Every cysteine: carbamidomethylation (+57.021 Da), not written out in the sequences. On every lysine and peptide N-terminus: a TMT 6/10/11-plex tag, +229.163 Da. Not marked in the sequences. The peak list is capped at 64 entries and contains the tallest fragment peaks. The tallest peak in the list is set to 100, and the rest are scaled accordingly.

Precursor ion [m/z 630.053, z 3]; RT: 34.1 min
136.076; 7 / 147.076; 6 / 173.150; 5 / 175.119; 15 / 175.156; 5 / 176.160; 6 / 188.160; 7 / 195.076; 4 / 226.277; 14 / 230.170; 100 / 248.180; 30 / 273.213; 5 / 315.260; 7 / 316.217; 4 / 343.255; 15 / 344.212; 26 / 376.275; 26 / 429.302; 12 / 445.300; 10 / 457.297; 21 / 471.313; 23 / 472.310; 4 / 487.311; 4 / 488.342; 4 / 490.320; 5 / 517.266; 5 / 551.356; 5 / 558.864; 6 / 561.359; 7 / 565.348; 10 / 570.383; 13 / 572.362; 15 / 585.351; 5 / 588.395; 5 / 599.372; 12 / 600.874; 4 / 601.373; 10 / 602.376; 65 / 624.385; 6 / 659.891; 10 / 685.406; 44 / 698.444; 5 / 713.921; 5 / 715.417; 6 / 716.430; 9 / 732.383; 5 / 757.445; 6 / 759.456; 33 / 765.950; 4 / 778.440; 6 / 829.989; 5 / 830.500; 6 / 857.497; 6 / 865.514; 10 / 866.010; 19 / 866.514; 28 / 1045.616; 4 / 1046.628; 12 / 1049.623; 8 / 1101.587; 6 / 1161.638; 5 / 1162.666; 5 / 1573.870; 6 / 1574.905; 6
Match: NILDSKPTANK (high, 99%)
Modifications: only the fixed ones
Elemental formula: C75[13C]12H149N18[15N]3O24
Calculated monoisotopic mass: 1887.1398 Da
Backbone bonds with an ion: 9 of 10
Protein: Coronin-1C (CORO1C, Q9ULV4)
Protein positions: 408-418
Protein's organism: Homo sapiens
Precursor neutral mass: 1887.137 Da
Assignments: 376.275 y1; 490.320 y2; 561.359 y3; 759.456 y5; 558.864 y6^2; 602.376 y7^2; 659.891 y8^2; 716.430 y9^2; 344.212 b1; 457.297 b2; 570.383 b3; 685.406 b4; 565.348 b6^2; 472.310 y2-18; 316.217 a1; 429.302 a2; 624.385 p-17^3; 230.170 intact tag

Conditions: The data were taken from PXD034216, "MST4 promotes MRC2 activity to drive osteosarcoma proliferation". Species of origin: Homo sapiens. Proteins were digested with trypsin. Acquisition details: instrument Orbitrap Fusion, fragmentation HCD.